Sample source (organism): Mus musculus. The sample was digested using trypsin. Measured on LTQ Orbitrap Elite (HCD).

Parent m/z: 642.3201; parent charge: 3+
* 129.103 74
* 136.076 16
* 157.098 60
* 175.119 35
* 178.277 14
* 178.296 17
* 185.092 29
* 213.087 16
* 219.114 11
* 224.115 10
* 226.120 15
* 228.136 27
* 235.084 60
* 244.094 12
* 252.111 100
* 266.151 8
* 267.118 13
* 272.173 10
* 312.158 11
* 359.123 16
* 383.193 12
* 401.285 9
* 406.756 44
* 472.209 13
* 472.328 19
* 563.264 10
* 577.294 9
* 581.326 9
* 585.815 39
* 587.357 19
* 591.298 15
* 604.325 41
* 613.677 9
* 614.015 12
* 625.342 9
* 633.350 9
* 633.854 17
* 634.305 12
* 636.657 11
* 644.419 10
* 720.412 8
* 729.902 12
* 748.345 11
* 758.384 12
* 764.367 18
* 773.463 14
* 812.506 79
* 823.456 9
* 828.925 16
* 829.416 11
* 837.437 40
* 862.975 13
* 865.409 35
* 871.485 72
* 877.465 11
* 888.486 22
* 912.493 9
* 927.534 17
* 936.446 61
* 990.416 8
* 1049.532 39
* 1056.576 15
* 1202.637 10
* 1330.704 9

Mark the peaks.
175.119 is y1, 224.115 is a2, 235.084 is b2-NH3, 252.111 is b2, 312.158 is int PDV, 563.264 is b5, 604.325 is y5, 625.342 is int PDVANK, 634.305 is b6, 636.657 is prec-NH3^3, 748.345 is b7, 764.367 is y6, 828.925 is y15-NH3^2, 837.437 is y15^2, 865.409 is y7, 936.446 is y8, 1049.532 is y9

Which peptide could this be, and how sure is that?
NHPDVANKLATC(cam)PFNAR [firm, 99%]

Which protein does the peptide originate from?
Gametocyte-specific factor 1 (Gtsf1, Q9DAN6), residues 40 to 56.